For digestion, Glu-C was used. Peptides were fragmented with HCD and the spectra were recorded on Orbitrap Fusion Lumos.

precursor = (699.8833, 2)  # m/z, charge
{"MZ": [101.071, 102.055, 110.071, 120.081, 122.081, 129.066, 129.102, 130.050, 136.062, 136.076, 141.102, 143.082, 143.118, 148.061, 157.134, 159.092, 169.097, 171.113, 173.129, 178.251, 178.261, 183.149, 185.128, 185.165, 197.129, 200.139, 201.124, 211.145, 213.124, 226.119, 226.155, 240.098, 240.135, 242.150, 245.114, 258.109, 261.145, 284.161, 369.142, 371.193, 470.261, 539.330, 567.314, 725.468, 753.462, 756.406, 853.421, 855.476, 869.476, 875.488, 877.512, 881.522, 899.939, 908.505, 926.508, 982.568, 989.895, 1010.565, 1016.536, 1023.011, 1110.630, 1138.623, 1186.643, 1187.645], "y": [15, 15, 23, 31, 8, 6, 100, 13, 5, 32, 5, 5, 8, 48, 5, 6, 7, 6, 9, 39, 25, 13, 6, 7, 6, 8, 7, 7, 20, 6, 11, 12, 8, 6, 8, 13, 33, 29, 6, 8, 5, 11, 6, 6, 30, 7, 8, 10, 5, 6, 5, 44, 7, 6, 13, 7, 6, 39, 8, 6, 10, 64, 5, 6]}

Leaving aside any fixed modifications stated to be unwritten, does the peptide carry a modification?
Modified: yes (acetylation on the N-terminus).

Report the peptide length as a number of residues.
Peptide length = 12 residues.

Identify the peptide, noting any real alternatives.
[Acetyl]-AVAVRTLQEQLE
P(correct): 99%
Next best: none found

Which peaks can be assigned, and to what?
* 148.061 = y_1 +E
* 261.145 = y_2 +L
* 1016.536 = y_8
* 1186.643 = y_10 +AV
* 213.124 = b_2 +[Acetyl]-AV
* 284.161 = b_3 +A
* 539.330 = b_5 +VR
* 753.462 = b_7 +TL
* 881.522 = b_8 +Q
* 1010.565 = b_9 +E
* 1138.623 = b_10 +Q
* 130.050 = y_1-H2O
* 371.193 = y_3-H2O
* 185.128 = a_2
* 725.468 = a_7
* 982.568 = a_9
* 1110.630 = a_10
* 101.071 = immonium Q
* 102.055 = immonium E
* 1187.645 = y_10 isotope

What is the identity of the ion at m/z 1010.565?
Assignment for m/z 1010.565: b_9, i.e. the first 9 residues (AVAVRTLQE), charge 1+.

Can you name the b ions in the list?
b2, b3, b5, b7, b8, b9 and b10.

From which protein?
Pinin (PNN, Q9H307), residues 2 to 13.

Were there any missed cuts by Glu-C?
Number missed: 1, directly after E9.